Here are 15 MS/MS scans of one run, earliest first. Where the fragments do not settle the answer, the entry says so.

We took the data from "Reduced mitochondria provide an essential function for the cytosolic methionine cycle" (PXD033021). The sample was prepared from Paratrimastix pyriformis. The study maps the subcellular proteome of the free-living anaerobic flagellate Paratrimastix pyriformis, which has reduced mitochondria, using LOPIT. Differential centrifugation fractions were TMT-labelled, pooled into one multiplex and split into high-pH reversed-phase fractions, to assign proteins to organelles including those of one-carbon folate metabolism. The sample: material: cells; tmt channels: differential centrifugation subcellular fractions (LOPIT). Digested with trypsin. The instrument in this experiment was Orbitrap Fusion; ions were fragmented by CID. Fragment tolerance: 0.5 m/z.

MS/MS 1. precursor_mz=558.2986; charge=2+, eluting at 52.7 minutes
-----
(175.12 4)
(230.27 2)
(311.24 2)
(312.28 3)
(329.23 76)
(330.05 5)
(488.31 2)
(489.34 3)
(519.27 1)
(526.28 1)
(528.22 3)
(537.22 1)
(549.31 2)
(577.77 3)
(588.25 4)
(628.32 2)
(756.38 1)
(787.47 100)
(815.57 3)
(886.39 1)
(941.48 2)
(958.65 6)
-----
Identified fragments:
175.12: y1 +R
329.23: y3 +PG
488.31: b2 +[+229.1629]-EE
787.47: b5 +LAD
941.48: b7 +PG
311.24: y3-H2O
312.28: y3-NH3
549.31: p-H2O 2+
Sequences that fit:
1. [+229.1629]-EELADPGR (90%)

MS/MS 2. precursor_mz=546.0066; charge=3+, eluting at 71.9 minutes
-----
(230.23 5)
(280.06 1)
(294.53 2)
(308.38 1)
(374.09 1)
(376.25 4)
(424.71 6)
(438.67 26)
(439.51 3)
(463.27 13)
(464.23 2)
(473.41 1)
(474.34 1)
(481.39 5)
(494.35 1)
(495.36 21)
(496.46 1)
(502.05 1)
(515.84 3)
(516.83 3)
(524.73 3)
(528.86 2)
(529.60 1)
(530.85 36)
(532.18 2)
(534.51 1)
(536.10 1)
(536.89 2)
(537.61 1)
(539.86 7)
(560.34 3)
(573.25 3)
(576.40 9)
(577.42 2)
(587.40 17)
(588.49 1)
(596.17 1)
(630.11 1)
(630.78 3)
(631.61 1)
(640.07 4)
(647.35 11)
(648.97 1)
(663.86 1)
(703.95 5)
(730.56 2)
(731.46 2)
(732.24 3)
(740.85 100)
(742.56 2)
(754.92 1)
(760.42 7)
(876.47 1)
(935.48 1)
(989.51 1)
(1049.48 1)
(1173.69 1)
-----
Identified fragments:
376.25: y1 +K[+229.1629]
463.27: y2 +S
576.40: y3 +L
647.35: y4 +A
760.42: y5 +L
438.67: b3 2+ +[+229.1629]-K[+229.1629]C[+57.0215]E
495.36: b4 2+ +L
530.85: b5 2+ +A
1173.69: b6 +L
630.78: b7 2+ +S
587.40: b1 or b6 2+
464.23: y2 isotope
577.42: y3 isotope
Sequences that fit:
1. [+229.1629]-K[+229.1629]C[+57.0215]ELALSK[+229.1629] (99%)

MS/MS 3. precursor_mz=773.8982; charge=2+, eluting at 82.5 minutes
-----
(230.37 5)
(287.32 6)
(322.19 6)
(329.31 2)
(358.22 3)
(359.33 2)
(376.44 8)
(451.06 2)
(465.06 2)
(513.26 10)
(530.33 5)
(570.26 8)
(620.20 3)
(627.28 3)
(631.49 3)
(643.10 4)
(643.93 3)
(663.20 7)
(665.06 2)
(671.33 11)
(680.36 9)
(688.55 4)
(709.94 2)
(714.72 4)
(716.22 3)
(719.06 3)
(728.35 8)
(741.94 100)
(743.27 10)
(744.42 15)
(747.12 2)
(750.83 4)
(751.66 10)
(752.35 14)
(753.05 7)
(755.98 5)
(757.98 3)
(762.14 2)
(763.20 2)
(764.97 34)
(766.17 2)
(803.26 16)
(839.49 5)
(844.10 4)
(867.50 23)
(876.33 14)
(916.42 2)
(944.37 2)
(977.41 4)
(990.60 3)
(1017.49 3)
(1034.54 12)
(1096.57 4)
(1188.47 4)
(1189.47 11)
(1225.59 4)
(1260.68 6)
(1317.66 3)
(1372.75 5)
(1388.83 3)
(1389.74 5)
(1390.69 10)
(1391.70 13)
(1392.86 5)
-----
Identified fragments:
322.19: y2 +FR
680.36: y5 +PTC[+57.0215]
876.33: y7 +PV
977.41: y8 +T
1034.54: y9 +G
1260.68: y11 +PE
287.32: b1 +[+229.1629]-G
513.26: b3 +PE
570.26: b4 +G
671.33: b5 +T
867.50: b7 +PV
1225.59: b10 +PTC[+57.0215]
1372.75: b11 +F
1017.49: y9-NH3
839.49: a7
764.97: p-H2O 2+
Sequences that fit:
1. [+229.1629]-GPEGTPVPTC[+57.0215]FR (99%)

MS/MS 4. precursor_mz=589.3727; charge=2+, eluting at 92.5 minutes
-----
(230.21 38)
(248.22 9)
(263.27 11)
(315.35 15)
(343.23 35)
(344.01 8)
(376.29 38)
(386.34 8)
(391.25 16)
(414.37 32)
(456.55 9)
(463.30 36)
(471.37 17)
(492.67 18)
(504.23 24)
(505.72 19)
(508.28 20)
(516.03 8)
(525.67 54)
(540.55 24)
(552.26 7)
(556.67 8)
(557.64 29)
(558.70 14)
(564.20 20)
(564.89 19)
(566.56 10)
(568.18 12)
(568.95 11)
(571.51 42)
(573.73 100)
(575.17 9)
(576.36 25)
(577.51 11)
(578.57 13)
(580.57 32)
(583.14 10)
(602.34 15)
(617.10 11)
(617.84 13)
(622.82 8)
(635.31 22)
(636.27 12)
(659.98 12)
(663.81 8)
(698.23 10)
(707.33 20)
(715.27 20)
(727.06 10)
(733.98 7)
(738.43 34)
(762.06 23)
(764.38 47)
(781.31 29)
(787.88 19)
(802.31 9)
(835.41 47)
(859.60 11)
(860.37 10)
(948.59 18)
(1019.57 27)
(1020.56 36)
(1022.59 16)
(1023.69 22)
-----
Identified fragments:
376.29: y1 +K[+229.1629]
463.30: y2 +S
576.36: y3 +I
707.33: y4 +M
764.38: y5 +G
835.41: y6 +A
343.23: b1 +[+229.1629]-L
414.37: b2 +A
471.37: b3 +G
602.34: b4 +M
715.27: b5 +I
802.31: b6 +S
315.35: a1
386.34: a2
580.57: p-H2O 2+
577.51: y3 isotope
Sequences that fit:
1. [+229.1629]-LAGMISK[+229.1629] (99%)

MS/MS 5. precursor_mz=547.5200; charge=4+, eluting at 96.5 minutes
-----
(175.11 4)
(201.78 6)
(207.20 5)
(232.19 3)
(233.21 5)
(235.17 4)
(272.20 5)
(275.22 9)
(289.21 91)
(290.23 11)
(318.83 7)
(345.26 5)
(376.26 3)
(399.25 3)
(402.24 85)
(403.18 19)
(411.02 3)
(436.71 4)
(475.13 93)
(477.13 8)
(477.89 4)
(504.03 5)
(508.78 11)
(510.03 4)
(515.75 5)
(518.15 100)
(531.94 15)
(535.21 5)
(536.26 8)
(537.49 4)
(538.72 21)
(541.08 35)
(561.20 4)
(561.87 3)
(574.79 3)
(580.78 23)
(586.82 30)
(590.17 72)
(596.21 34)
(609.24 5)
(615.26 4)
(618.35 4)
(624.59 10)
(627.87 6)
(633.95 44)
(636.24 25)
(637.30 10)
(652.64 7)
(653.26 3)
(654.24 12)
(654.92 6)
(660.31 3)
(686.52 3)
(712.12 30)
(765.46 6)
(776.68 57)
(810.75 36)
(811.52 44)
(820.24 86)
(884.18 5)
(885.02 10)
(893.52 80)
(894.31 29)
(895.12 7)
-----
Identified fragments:
175.11: y1 +R
232.19: y2 +G
289.21: y3 +G
402.24: y4 +L
275.22: y5 2+ +F
636.24: y6 +S
765.46: y7 +E
345.26: b1 +[+229.1629]-D
660.31: b3 +WE
654.24: b8 2+
712.12: b9 2+ +D
475.13: b9 3+
776.68: b10 2+ +E
518.15: b10 3+
820.24: b11 2+ +S
893.52: b12 2+ +F
596.21: b12 3+
633.95: b13 3+ +L
403.18: y4 isotope
637.30: y6 isotope
Sequences that fit:
1. [+229.1629]-DWEHRPAWDESFLGGR (99%)

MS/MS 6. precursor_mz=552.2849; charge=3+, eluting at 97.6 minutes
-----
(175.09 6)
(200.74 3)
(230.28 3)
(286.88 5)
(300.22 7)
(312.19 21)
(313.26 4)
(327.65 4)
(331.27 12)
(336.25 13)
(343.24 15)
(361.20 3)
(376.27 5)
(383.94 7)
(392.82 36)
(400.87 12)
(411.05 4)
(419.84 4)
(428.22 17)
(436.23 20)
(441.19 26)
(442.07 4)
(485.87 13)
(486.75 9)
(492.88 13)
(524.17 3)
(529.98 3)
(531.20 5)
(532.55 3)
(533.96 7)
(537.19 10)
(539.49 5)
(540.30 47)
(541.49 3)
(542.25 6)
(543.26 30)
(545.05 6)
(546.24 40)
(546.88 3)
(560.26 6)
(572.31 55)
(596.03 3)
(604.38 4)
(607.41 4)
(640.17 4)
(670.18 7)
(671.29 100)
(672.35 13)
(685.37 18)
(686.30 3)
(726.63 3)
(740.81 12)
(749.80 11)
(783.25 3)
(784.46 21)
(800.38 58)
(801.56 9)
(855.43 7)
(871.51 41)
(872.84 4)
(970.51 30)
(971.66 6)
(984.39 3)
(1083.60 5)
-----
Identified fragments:
175.09: y1 +R
312.19: y2 +H
441.19: y3 +E
572.31: y4 +M
685.37: y5 +L
343.24: y5 2+
800.38: y6 +D
400.87: y6 2+
871.51: y7 +A
436.23: y7 2+
492.88: y8 2+ +L
331.27: b1 +[+229.1629]-T
543.26: b3 +PD
671.29: b4 +Q
336.25: b4 2+
784.46: b5 +L
392.82: b5 2+
855.43: b6 +A
970.51: b7 +D
485.87: b7 2+
1083.60: b8 +L
740.81: b11 2+ +MEH
428.22: b2 or b6 2+
546.24: p-H2O 3+
442.07: y3 isotope
686.30: y5 isotope
801.56: y6 isotope
971.66: b7 isotope
Sequences that fit:
1. [+229.1629]-TPDQLADLMEHR (99%)

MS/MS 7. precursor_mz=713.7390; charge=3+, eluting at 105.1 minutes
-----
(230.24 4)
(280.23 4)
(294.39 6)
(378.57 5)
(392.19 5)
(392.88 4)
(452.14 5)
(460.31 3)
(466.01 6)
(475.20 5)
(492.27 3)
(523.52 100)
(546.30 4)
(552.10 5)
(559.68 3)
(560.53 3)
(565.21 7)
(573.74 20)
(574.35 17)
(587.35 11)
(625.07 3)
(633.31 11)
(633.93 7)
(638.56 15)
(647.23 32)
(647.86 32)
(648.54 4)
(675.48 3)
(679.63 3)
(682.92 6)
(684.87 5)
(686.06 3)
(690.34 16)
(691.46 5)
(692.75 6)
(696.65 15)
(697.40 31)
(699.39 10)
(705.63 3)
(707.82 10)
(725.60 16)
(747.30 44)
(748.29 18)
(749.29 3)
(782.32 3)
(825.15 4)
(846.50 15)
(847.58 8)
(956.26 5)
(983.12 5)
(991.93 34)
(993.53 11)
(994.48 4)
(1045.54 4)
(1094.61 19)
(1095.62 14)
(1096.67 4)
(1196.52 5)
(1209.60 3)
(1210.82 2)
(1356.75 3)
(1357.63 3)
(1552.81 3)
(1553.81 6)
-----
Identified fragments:
492.27: y4
690.34: y6 +PT
747.30: y7 +G
846.50: y8 +V
993.53: y9 +F
1094.61: y10 +T
1209.60: y11 +D
1356.75: y12 +F
1552.81: y14 +PV
587.35: b1 +[+229.1629]-K[+229.1629]
294.39: b1 2+
392.19: b3 2+ +PV
466.01: b4 2+ +F
1045.54: b5 +D
523.52: b5 2+
573.74: b6 2+ +T
647.23: b7 2+ +F
697.40: b8 2+ +V
725.60: b9 2+ +G
983.12: b14 2+
475.20: y4-NH3
638.56: b7-H2O 2+
707.82: p-H2O 3+
691.46: y6 isotope
748.29: y7 isotope
847.58: y8 isotope
994.48: y9 isotope
1095.62: y10 isotope
1357.63: y12 isotope
Sequences that fit:
1. [+229.1629]-K[+229.1629]PVFDTFVGPTGPYR (99%)

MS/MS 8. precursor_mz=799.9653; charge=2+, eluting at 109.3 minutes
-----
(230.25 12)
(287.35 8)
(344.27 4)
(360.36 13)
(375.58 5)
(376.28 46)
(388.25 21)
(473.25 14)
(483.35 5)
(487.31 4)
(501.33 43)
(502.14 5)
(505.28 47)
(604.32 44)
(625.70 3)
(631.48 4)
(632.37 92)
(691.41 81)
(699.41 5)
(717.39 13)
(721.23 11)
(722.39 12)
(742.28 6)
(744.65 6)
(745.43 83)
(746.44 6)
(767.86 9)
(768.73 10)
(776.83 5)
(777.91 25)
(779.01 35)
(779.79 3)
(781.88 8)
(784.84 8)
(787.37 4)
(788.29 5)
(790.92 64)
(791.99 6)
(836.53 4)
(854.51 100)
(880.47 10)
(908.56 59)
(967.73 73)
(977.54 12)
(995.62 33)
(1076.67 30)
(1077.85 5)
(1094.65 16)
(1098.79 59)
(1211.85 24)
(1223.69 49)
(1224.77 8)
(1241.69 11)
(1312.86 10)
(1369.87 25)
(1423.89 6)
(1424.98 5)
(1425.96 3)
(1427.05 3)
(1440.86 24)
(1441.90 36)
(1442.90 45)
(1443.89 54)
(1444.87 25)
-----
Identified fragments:
376.28: y1 +K[+229.1629]
505.28: y2 +E
604.32: y3 +V
691.41: y4 +S
854.51: y5 +Y
967.73: y6 +L
1098.79: y7 +M
1211.85: y8 +L
1312.86: y9 +T
287.35: b1 +[+229.1629]-G
388.25: b2 +T
501.33: b3 +L
632.37: b4 +M
745.43: b5 +L
908.56: b6 +Y
995.62: b7 +S
1094.65: b8 +V
1223.69: b9 +E
487.31: y2-H2O
836.53: y5-H2O
483.35: b3-H2O
977.54: b7-H2O
1076.67: b8-H2O
360.36: a2
473.25: a3
717.39: a5
880.47: a6
790.92: p-H2O 2+
502.14: b3 isotope
746.44: b5 isotope
1077.85: b8-H2O isotope
1224.77: b9 isotope
Sequences that fit:
1. [+229.1629]-GTLMLYSVEK[+229.1629] (99%)

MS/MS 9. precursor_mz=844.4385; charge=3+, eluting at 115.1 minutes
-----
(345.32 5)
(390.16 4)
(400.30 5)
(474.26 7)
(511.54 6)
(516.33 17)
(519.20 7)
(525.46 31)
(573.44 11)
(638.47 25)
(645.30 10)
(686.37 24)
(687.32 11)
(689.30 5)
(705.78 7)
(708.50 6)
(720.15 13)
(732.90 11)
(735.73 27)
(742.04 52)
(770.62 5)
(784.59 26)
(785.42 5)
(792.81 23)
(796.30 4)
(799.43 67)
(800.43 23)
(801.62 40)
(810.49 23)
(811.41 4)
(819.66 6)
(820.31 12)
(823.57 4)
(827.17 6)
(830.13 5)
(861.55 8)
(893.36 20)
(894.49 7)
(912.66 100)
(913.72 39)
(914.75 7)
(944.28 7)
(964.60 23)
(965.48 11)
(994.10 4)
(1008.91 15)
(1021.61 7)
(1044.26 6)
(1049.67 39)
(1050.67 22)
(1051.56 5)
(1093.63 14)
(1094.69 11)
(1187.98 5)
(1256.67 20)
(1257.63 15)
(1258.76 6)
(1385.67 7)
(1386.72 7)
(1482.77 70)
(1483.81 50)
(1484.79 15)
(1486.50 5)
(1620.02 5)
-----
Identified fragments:
516.33: y5
645.30: y6 +E
964.60: y9 +ATF
1093.63: y10 +E
1256.67: y11 +Y
1385.67: y12 +E
1482.77: y13 +P
742.04: y13 2+
810.49: y14 2+ +H
345.32: b1 +[+229.1629]-D
474.26: b2 +E
573.44: b3 +V
686.37: b4 +L
799.43: b5 +L
912.66: b6 +I
1049.67: b7 +H
525.46: b7 2+
638.47: b9 2+ +PE
720.15: b10 2+ +Y
784.59: b11 2+ +E
820.31: b12 2+ +A
944.28: b14 2+ +TF
1008.91: b15 2+ +E
1044.26: b16 2+ +A
732.90: y13-H2O 2+
801.62: y14-H2O 2+
861.55: b13-H2O 2+
687.32: b4 isotope
800.43: b5 isotope
913.72: b6 isotope
965.48: y9 isotope
1050.67: b7 isotope
1094.69: y10 isotope
1257.63: y11 isotope
1386.72: y12 isotope
1483.81: y13 isotope
Sequences that fit:
1. [+229.1629]-DEVLLIHPEYEATFEAQAAR (99%)

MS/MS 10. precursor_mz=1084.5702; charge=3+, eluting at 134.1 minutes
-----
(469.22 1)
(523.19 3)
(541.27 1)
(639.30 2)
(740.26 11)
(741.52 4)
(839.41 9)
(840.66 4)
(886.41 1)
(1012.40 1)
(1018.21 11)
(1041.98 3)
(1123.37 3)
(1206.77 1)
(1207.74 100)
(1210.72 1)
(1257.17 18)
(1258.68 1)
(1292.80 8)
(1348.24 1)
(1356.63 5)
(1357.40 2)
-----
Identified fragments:
1123.37: y18 2+
1257.17: y21 2+ +VPA
1356.63: y23 2+ +QA
1018.21: y27 3+
1041.98: y28 3+ +A
541.27: b6
740.26: b8 +QA
839.41: b9 +V
523.19: b6-H2O
Sequences that fit:
1. [+42.0106]-SAPATAQAVPAGPVVQDTFLC[+57.0215]VK[+229.1629]PDGVER (60%)
2. other (40%)

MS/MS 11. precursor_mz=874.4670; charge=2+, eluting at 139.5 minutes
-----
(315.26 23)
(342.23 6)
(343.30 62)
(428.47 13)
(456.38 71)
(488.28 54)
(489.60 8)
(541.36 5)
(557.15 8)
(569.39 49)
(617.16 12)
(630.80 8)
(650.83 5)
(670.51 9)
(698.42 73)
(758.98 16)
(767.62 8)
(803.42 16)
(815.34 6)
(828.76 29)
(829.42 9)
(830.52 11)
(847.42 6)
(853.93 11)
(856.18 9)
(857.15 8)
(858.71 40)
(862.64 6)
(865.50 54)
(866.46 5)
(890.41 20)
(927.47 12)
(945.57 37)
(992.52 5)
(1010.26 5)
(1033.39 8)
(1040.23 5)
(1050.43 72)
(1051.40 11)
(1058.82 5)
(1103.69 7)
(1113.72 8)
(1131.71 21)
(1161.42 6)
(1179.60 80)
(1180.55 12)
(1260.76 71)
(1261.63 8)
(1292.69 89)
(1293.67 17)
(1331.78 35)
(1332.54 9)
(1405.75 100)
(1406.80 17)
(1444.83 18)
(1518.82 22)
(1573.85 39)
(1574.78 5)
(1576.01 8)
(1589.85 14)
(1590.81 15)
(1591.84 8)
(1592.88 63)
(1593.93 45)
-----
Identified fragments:
488.28: y4
617.16: y5 +E
803.42: y6 +W
890.41: y7 +S
1050.43: y8 +C[+57.0215]
1179.60: y9 +E
1292.69: y10 +L
1405.75: y11 +L
343.30: b1 +[+229.1629]-L
456.38: b2 +L
569.39: b3 +L
698.42: b4 +E
858.71: b5 +C[+57.0215]
945.57: b6 +S
1131.71: b7 +W
1260.76: b8 +E
1331.78: b9 +A
1444.83: b10 +L
1573.85: b11 +E
1033.39: y8-NH3
1161.42: y9-H2O
927.47: b6-H2O
1113.72: b7-H2O
315.26: a1
428.47: a2
541.36: a3
670.51: a4
830.52: a5
1103.69: a7
865.50: p-H2O 2+
1051.40: y8 isotope
1180.55: y9 isotope
1261.63: b8 isotope
1293.67: y10 isotope
1406.80: y11 isotope
1574.78: b11 isotope
Sequences that fit:
1. [+229.1629]-LLLEC[+57.0215]SWEALER (99%)

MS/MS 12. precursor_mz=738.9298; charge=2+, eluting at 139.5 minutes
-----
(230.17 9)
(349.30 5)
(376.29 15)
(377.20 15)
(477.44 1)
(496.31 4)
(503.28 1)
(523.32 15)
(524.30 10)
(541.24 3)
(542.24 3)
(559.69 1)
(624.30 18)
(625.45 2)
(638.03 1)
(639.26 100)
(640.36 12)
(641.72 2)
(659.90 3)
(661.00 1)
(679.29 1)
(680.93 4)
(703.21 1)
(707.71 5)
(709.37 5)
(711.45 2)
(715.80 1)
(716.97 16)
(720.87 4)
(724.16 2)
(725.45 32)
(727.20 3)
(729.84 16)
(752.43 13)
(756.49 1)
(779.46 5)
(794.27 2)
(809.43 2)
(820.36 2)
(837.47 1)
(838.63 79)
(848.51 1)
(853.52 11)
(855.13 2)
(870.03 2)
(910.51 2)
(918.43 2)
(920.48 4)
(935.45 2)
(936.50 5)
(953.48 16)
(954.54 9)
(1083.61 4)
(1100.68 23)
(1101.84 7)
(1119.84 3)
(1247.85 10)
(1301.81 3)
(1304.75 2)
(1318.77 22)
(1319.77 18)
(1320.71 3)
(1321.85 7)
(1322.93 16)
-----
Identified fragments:
376.29: y1 +K[+229.1629]
523.32: y2 +F
624.30: y3 +T
725.45: y4 +T
838.63: y5 +I
953.48: y6 +D
1100.68: y7 +F
377.20: b1 +[+229.1629]-F
524.30: b2 +F
639.26: b3 +D
752.43: b4 +I
853.52: b5 +T
954.54: b6 +T
935.45: y6-H2O
349.30: a1
496.31: a2
729.84: p-H2O 2+
625.45: y3 isotope
640.36: b3 isotope
1101.84: y7 isotope
Sequences that fit:
1. [+229.1629]-FFDITTFK[+229.1629] (99%)

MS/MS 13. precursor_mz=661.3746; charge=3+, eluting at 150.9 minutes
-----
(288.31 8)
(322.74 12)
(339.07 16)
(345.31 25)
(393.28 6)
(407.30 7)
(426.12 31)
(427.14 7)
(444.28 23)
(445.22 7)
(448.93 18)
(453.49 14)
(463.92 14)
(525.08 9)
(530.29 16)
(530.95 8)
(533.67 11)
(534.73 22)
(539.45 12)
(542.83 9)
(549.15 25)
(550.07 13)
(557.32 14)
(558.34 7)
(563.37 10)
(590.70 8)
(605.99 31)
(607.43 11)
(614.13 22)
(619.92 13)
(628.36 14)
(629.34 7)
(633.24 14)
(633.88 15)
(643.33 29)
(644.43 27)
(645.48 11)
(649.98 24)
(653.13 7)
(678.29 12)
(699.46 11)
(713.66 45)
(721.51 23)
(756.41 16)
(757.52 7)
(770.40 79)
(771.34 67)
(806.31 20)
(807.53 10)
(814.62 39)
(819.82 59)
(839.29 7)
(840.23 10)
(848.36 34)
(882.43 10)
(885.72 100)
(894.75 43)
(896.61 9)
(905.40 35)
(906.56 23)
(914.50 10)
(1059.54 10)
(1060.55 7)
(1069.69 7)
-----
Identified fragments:
345.31: y3 +GLR
444.28: y4 +V
557.32: y5 +L
628.36: y6 +A
699.46: y7 +A
756.41: y8 +G
914.50: y10 +GT
539.45: y11 2+ +Y
643.33: b4
806.31: b5 +Y
905.40: b6 +V
563.37: b8 2+ +YG
678.29: b11 2+ +TGA
713.66: b12 2+ +A
770.40: b13 2+ +L
819.82: b14 2+ +V
848.36: b15 2+ +G
1059.54: y11-H2O
633.24: b10-H2O 2+
629.34: y6 isotope
757.52: y8 isotope
906.56: b6 isotope
Sequences that fit:
1. [+229.1629]-WGIGYVYGTGAALVGLR (99%)

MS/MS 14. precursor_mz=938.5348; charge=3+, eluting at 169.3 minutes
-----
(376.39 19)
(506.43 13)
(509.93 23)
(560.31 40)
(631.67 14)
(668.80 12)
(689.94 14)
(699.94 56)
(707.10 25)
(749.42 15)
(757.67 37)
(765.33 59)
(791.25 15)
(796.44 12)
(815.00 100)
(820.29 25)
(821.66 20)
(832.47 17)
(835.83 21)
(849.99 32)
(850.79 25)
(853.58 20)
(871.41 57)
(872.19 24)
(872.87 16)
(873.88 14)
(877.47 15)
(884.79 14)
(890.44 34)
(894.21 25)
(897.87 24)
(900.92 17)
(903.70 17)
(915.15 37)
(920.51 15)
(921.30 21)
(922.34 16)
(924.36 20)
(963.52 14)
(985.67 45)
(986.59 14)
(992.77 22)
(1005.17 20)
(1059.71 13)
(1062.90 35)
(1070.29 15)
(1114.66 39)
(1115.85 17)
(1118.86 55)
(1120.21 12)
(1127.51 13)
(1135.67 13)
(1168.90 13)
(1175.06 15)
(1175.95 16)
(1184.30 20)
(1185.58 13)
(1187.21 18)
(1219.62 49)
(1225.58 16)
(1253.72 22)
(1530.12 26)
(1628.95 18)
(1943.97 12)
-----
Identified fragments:
376.39: y1 +K[+229.1629]
560.31: y3 +LA
871.41: y6 +PTI
985.67: y7 +N
1114.66: y8 +E
1185.58: y9 +A
897.87: y14 2+
1168.90: y20 2+
1253.72: b10
765.33: b12 2+ +YL
1628.95: b13 +V
815.00: b13 2+
915.15: b15 2+ +AE
1127.51: b19 2+
1184.30: b20 2+ +L
1219.62: b21 2+ +A
853.58: y6-H2O
832.47: b6-NH3
1118.86: b19-H2O 2+
1175.06: b20-H2O 2+
986.59: y7 isotope
1115.85: y8 isotope
Sequences that fit:
1. [+229.1629]-TFNISGLGFSYLVAENPTILAK[+229.1629] (90%)

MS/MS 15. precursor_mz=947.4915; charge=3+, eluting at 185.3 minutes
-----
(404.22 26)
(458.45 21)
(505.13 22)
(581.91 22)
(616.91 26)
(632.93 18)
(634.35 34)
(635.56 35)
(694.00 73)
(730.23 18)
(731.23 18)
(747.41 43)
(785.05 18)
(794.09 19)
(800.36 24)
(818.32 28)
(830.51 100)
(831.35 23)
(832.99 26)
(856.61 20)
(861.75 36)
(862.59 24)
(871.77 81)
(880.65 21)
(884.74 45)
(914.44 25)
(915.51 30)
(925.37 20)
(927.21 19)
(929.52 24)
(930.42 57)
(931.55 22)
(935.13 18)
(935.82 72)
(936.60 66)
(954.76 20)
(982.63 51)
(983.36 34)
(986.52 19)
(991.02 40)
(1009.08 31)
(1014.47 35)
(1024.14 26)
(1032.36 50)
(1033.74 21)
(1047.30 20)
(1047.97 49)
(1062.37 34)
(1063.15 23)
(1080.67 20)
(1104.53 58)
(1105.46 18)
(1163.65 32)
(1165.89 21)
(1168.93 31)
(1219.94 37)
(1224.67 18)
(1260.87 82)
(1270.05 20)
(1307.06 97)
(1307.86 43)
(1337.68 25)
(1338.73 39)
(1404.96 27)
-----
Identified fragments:
404.22: y4
634.35: y6 +ET
931.55: y9 +AIL
1163.65: y11 +MT
818.32: b6
915.51: b7 +P
458.45: b7 2+
991.02: b18 2+
1168.93: b21 2+ +ILE
1270.05: b23 2+ +TT
914.44: y9-NH3
800.36: b6-H2O
830.51: b15-H2O 2+
1260.87: b23-H2O 2+
747.41: y7 or b5
1047.97: y21 2+ or b19 2+
Sequences that fit:
1. [+229.1629]-ETTADAPFVGSVSSVMTAILETTGAR (90%)